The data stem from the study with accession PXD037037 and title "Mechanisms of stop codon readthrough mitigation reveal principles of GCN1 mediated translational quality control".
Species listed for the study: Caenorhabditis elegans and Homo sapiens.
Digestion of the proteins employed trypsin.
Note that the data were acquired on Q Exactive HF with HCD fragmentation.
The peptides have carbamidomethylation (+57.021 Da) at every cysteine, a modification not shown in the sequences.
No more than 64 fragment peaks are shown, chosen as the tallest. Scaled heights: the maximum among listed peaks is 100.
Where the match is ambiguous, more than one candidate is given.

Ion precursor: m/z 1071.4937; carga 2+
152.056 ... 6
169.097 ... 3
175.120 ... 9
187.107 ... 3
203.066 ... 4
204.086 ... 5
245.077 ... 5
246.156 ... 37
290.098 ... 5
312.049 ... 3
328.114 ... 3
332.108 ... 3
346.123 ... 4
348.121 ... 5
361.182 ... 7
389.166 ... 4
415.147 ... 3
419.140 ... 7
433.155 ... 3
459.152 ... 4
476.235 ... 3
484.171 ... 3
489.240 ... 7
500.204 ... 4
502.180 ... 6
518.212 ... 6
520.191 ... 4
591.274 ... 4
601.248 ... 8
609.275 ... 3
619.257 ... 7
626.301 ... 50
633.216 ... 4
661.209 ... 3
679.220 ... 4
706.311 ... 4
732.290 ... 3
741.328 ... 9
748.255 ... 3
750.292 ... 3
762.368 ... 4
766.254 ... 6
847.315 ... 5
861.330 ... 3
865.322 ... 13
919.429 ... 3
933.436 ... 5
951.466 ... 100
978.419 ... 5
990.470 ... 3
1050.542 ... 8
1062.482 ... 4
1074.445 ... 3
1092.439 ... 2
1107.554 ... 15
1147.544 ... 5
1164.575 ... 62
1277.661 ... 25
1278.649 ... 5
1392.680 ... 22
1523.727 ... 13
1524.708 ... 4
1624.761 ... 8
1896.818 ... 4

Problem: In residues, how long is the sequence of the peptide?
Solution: It contains 20 residues.

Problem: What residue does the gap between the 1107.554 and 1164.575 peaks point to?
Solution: The spacing comes out at 57.021. That corresponds to glycine (G), residue mass 57.021.

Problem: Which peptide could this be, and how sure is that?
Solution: VSSDETMDIGGVPLDHQDAR
Conf.: very high, 99%
Alternatives: nothing close

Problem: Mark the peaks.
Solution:
mz,ion
169.10,b2-H2O+
175.12,y1+
187.11,b2+
203.07,int. SD
245.08,int. DE
246.16,y2+
290.10,int. SSD
328.11,int. DET-H2O
332.11,int. SDE
346.12,int. DET
348.12,int. TMD
361.18,y3+
389.17,b4+
419.14,int. SSDE
433.16,int. SDET
489.24,y4+
500.20,b5-H2O+
518.21,b5+
601.25,b6-H2O+
609.28,y5-NH3+
619.26,b6+
626.30,y5+
706.31,int. PLDHQD
732.29,b7-H2O+
741.33,y6+
750.29,b7+
762.37,y14++
847.32,b8-H2O+
865.32,b8+
951.47,y8+
978.42,b9+
1050.54,y9+
1062.48,parent-H2O++
1074.45,b11-H2O+
1092.44,b11+
1107.55,y10+
1147.54,y11-NH3+
1164.58,y11+
1277.66,y12+
1392.68,y13+
1523.73,y14+
1624.76,y15+
1896.82,b18+